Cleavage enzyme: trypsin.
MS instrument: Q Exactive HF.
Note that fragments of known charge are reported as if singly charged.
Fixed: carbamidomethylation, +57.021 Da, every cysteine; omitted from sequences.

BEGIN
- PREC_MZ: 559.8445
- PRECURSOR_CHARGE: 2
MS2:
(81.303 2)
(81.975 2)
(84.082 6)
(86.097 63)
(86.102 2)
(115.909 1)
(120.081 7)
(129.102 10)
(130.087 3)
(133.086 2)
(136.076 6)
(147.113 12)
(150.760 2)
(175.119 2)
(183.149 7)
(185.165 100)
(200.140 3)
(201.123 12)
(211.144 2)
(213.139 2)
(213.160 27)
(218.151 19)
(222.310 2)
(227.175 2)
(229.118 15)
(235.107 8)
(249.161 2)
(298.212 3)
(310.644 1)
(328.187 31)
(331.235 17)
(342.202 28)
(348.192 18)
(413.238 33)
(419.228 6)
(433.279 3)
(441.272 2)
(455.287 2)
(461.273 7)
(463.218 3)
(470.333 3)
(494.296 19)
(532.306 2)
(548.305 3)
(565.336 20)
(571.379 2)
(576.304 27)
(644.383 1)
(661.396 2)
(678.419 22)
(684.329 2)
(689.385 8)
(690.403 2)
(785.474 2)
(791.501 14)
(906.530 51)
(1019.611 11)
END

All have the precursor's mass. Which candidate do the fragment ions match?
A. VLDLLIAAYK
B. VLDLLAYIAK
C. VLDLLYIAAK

Answer: B
The counts of b and y ions that match are 9 for A, 12 for B and 10 for C.

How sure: 0.99
Interpreted peaks:
m/z 147.113: y_1 +K
m/z 218.151: y_2 +A
m/z 331.235: y_3 +I
m/z 494.296: y_4 +Y
m/z 565.336: y_5 +A
m/z 678.419: y_6 +L
m/z 791.501: y_7 +L
m/z 906.530: y_8 +D
m/z 1019.611: y_9 +L
m/z 213.160: b_2 +VL
m/z 328.187: b_3 +D
m/z 441.272: b_4 +L
m/z 129.102: y_1-H2O
m/z 130.087: y_1-NH3
m/z 200.140: y_2-H2O
m/z 201.123: y_2-NH3
m/z 548.305: y_5-NH3
m/z 661.396: y_6-NH3
m/z 185.165: a_2
m/z 227.175: int(LL)
m/z 229.118: int(LD)
m/z 235.107: int(AY)
m/z 298.212: int(LLA)
m/z 342.202: int(LDL)
m/z 348.192: int(LAY)
m/z 413.238: int(DLLA)
m/z 419.228: int(AYIA)
m/z 455.287: int(LDLL)
m/z 461.273: int(LLAY)
m/z 84.082: imm. K-NH3
m/z 86.097: imm. L/I
m/z 136.076: imm. Y